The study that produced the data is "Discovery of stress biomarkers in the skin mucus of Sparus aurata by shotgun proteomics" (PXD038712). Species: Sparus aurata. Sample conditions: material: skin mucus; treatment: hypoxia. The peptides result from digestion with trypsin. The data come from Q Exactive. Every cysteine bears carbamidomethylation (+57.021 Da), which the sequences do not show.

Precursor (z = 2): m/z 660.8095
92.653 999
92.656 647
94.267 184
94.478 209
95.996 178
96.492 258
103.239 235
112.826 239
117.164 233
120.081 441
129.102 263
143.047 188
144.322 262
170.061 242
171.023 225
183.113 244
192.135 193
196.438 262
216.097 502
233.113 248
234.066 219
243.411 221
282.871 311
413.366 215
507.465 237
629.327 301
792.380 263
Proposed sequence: TNM[Oxidation]TEVFSFTK (prob. 0.60)
Measured neutral mass: 1319.604 Da
Assignments: {"120.081": "Imm-F", "129.102": "y1-H2O+", "216.097": "b2+", "629.327": "y5+"}